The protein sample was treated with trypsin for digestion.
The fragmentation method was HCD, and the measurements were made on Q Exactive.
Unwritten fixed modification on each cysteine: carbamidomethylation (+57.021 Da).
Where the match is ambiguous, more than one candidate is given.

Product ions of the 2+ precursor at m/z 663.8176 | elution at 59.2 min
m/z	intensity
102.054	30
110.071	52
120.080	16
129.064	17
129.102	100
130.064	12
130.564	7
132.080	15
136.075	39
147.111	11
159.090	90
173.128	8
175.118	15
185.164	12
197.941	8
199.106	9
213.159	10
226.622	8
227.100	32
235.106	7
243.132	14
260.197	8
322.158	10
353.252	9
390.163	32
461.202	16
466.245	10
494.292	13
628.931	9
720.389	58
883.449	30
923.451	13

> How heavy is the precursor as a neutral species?
1325.621 Da, the result of (m/z minus 1.00728) times 2.

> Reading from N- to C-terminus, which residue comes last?
Residue: lysine (K).

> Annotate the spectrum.
102.054	imm(E)
129.064	b2
129.102	y1-H2O
136.075	imm(Y)
147.111	y1
159.090	imm(W)
260.197	y2
390.163	internal YPE
461.202	internal PEYA
494.292	y4
720.389	y6
883.449	y7

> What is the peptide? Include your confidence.
AGEWYPEYALK, probability 0.99

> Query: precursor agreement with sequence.
Compared with the calculated m/z (663.8219), the error amounts to -6.4 ppm.

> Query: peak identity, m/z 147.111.
The ion y1 accounts for m/z 147.111: the last residue (K), charge 1+.

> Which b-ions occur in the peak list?
b2.